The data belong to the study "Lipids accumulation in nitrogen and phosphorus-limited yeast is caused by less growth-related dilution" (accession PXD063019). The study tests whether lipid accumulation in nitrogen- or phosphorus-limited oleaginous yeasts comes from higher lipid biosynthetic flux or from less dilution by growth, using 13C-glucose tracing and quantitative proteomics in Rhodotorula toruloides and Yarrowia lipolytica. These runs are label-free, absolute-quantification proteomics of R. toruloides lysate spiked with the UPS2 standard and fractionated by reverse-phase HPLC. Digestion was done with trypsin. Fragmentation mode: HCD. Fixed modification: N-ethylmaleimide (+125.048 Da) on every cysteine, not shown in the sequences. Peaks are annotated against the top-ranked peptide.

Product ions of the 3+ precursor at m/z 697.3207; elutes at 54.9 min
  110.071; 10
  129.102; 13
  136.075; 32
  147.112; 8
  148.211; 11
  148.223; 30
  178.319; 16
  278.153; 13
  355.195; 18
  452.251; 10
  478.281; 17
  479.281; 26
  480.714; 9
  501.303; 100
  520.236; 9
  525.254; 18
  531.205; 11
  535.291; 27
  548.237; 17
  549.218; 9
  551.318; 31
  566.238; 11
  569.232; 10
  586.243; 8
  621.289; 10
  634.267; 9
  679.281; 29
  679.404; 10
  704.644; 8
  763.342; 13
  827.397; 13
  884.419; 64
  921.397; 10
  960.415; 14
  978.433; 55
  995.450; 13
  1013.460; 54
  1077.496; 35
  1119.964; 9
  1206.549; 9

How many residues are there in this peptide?
Peptide length = 19 residues.

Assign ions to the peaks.
110.071 → immonium H
129.102 → y1-H2O
136.075 → immonium Y
147.112 → y1
278.153 → y2
480.714 → b9-H2O++
535.291 → y5
763.342 → b6
827.397 → y7
884.419 → y8
960.415 → b9-H2O
978.433 → b9
995.450 → y9-H2O
1013.460 → y9
1077.496 → b10
1206.549 → b11

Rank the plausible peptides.
YELHGYGTGVEGEYSAVMK 99%

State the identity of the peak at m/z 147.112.
m/z 147.112, ion y1, the last residue (K), charge 1+.

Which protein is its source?
MTH1187/YkoF-like protein (AAT19DRAFT_15441, A0A2T0A775, Rhodotorula toruloides), residues 37 to 55.

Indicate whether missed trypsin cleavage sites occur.
No site was missed.

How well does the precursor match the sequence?
Calculation gives m/z 697.3227, hence an error of -2.9 ppm.